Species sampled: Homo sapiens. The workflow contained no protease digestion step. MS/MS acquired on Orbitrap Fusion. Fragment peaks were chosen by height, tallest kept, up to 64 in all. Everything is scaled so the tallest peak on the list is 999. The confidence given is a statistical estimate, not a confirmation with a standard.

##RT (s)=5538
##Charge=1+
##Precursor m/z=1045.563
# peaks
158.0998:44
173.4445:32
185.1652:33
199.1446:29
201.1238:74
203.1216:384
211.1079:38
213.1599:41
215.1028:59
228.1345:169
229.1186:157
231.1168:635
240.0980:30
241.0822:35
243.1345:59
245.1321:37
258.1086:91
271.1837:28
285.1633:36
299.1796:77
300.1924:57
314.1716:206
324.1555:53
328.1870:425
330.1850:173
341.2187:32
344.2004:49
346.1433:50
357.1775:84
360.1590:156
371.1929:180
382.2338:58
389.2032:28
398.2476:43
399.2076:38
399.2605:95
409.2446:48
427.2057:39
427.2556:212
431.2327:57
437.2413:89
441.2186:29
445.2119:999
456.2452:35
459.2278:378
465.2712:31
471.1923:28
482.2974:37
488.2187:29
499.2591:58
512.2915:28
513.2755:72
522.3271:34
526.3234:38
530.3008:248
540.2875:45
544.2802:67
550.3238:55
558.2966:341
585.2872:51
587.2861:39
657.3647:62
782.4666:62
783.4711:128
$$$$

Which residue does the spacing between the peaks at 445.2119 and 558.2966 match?
Peak-to-peak difference 113.0847; matches leucine or isoleucine (L/I), residue mass 113.0841.

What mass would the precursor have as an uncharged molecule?
The expression (m/z − 1.00728) × 1 evaluates to 1044.556 Da.

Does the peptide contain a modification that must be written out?
The answer is no.

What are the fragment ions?
y3: 389.2032
b2: 231.1168
b3: 330.1850
b4: 445.2119
b5: 558.2966
b6: 657.3647
y2-H2O: 243.1345
y3-H2O: 371.1929
b4-H2O: 427.2057
b5-H2O: 540.2875
a2: 203.1216
a5: 530.3008
int. VVD: 314.1716
int. VDI: 328.1870
int. IVQ: 341.2187
int. VQE: 357.1775
int. VVDI: 427.2556
int. DIVQ: 456.2452

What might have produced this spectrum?
MVVDIVQEL (0.99)